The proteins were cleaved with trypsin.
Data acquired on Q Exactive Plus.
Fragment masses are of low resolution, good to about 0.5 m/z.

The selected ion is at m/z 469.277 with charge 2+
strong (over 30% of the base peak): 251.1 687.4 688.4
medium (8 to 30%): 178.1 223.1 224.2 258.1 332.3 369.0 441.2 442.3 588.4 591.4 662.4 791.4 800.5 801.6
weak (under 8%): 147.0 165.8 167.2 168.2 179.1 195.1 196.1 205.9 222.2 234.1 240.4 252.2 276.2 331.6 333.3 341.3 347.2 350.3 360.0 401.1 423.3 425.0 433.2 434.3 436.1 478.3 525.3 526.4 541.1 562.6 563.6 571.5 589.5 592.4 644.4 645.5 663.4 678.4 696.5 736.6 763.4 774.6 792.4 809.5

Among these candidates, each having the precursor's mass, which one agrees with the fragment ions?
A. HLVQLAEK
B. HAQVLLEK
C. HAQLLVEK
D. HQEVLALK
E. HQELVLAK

A, namely HLVQLAEK.

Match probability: 99%
Fragment annotation: 147.0 is y_1+ +K | 276.2 is y_2+ +E | 347.2 is y_3+ +A | 588.4 is y_5+ +QL | 687.4 is y_6+ +V | 800.5 is y_7+ +L | 251.1 is b_2+ +HL | 350.3 is b_3+ +V | 591.4 is b_5+ +QL | 662.4 is b_6+ +A | 791.4 is b_7+ +E | 258.1 is y_2-H2O+ | 332.3 is b_3-H2O+ | 644.4 is b_6-H2O+ | 223.1 is a_2+ | 763.4 is a_7+ | 589.5 is y_5+ isotope | 592.4 is b_5+ isotope | 663.4 is b_6+ isotope | 688.4 is y_6+ isotope | 792.4 is b_7+ isotope | 801.6 is y_7+ isotope